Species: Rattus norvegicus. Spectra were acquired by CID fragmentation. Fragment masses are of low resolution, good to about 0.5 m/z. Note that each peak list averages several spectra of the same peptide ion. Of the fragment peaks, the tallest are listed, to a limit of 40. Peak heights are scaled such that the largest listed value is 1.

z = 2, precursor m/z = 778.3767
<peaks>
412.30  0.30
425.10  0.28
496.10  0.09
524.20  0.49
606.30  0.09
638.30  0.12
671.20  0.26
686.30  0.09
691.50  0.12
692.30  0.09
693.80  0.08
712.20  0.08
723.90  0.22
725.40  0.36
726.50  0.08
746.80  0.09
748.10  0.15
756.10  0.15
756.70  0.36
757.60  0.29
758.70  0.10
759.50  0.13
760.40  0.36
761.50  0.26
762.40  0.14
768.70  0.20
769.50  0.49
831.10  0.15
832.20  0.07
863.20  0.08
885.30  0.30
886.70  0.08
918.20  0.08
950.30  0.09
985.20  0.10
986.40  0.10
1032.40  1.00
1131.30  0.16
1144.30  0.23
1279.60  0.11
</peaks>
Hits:
  Q[-17.0265]ELAVFC[+57.0215]SPEPPAK: highly likely, 90%
PTMs: cyclisation to pyroglutamate on Q1 and carbamidomethylation on C7
Cleavages seen: 6 of 13
Residues whose order the peaks leave open: Q1-A4, P9-E10, P11-K14
Peak labels: y4+ at 412.30, b4+ at 425.10, a5+ at 496.10, b5+ at 524.20, y6+ at 638.30, b6+ at 671.20, y7+ at 725.40, y7+ 13C at 726.50, parent-H2O++ at 769.50, y8+ at 885.30, b8+ at 918.20, y9+ at 1032.40, b10+ at 1144.30